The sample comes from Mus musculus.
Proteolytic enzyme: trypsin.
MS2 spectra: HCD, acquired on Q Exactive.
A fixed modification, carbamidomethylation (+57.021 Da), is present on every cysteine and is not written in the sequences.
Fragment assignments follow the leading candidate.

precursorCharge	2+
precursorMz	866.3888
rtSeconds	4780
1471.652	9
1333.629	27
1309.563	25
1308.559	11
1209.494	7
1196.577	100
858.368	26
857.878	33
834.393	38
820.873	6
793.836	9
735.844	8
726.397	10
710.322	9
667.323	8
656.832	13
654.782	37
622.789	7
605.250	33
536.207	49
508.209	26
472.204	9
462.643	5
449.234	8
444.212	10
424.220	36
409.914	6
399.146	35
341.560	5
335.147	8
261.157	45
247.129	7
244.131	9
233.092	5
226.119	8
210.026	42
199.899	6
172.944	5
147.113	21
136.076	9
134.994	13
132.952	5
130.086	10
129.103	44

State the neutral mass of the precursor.
Multiplying (m/z − 1.00728) by 2 gives a neutral mass of 1730.763 Da.

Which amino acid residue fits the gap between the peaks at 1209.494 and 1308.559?
A difference of 99.065 is observed; it matches valine (V), residue mass 99.068.

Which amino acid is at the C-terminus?
Lysine, i.e. K.

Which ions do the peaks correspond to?
147.113 -> y_1 | 261.157 -> y_2 | 424.220 -> y_3 | 1196.577 -> y_9 | 1333.629 -> y_10 | 667.323 -> y_10^2+ | 735.844 -> y_11^2+ | 399.146 -> b_3 | 536.207 -> b_4 | 1209.494 -> b_9 | 605.250 -> b_9^2+ | 1308.559 -> b_10 | 654.782 -> b_10^2+ | 129.103 -> y_1-H2O | 130.086 -> y_1-NH3 | 244.131 -> y_2-NH3 | 335.147 -> b_3-CH4SO | 472.204 -> b_4-CH4SO | 508.209 -> a_4 | 834.393 -> precursor-CH4SO^2+ | 857.878 -> precursor-NH3^2+ | 136.076 -> immonium Y

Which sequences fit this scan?
M[+15.9949]NHHPEWFNVYNK, probability 99%

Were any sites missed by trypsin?
None.

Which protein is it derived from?
Pterin-4-alpha-carbinolamine dehydratase 2 (Pcbd2, Q9CZL5), residues 93 to 105.